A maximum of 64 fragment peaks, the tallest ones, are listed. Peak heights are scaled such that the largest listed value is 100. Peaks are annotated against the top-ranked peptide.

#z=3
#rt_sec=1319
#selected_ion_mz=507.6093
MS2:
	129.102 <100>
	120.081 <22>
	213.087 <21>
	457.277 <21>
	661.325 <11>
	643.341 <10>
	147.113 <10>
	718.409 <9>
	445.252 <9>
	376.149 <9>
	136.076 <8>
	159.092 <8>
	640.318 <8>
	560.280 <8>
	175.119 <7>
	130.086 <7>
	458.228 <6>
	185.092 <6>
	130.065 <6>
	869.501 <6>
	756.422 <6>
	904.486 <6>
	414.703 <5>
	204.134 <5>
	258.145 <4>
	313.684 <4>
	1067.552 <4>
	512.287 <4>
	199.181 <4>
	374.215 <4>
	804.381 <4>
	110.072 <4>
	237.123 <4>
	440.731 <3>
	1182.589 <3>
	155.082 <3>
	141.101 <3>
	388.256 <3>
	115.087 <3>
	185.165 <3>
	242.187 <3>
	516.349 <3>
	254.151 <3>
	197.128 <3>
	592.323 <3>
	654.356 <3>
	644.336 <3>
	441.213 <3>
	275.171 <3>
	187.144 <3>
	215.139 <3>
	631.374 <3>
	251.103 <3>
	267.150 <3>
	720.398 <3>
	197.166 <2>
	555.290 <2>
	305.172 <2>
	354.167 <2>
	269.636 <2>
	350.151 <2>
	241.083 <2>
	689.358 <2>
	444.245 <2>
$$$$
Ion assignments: y1 +K = 147.113, y2 +Q = 275.171, y3 +L = 388.256, y4 +K = 516.349, y5 +D = 631.374, y6 +S = 718.409, y7 +W = 904.486, y8 +Y = 1067.552, y9 +D = 1182.589, y10^2 +P = 640.318, b2 +LK = 242.187, y1-H2O = 129.102, y1-NH3 = 130.086, y2-NH3 = 258.145, immonium Y = 136.076, immonium W = 159.092
Leading candidate: LKPDYWSDKLQK (prob. 99%)
Mods: none
Calculated mass: 1519.8035 Da
Precursor mass error: +1.7 ppm
Bond coverage: 10 of 11
Protein match: MAX gene-associated protein (MGA, Q8IWI9)
Precursor neutral mass: 1519.806 Da
Order taken from the database: L1-K2

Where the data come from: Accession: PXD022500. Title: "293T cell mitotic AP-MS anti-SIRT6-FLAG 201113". The sample is from Homo sapiens. Sample details: strain: HEK293T; material: cells; treatment: paclitaxel (mitotic arrest); time: mitosis; medium: DMEM with 10% fetal bovine serum; extract: anti-FLAG immunoprecipitation, in-gel digest. The enzyme used for digestion was trypsin. Fragmentation by HCD; spectra measured on Q Exactive HF.